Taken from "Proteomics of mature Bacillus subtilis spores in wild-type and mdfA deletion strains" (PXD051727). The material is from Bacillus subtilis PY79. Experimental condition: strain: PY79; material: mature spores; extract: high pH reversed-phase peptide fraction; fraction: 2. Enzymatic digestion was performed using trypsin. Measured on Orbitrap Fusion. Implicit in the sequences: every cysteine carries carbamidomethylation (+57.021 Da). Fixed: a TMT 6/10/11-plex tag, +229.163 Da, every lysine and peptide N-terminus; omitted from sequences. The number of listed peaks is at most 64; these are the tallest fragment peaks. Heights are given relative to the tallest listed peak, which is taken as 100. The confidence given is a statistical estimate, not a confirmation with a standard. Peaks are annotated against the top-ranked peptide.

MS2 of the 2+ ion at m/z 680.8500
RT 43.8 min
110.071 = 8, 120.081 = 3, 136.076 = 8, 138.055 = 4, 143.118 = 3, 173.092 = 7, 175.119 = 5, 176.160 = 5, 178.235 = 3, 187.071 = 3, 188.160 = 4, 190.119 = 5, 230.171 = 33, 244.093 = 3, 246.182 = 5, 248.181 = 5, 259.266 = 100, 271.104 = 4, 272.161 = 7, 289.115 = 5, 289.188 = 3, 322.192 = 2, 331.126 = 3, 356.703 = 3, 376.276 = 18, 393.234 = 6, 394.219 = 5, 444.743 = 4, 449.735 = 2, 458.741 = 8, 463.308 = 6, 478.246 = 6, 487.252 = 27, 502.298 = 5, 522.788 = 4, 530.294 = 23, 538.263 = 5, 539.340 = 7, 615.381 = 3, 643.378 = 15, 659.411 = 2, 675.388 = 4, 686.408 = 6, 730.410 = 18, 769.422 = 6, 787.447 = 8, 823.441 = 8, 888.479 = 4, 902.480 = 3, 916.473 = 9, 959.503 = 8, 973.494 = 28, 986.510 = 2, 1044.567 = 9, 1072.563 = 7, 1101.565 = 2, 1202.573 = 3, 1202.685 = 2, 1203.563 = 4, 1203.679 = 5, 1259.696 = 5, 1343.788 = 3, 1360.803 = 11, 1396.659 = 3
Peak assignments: imm. Y at 136.076 | y1 at 175.119 | tag ion at 230.171 | y4 at 538.263 | b5 at 823.441 | b6 at 986.510
Rank 1: TYTLDYAER
Confidence in the match: 90%
Mods: only the fixed ones
Molecular formula: C58[13C]4H94N13[15N]O20
Backbone bonds with an ion: 3 of 8
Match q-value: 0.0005
Protein match: Putative formate dehydrogenase YrhE (yrhE, Q795Y4)
Location: 518-526
Species: Bacillus subtilis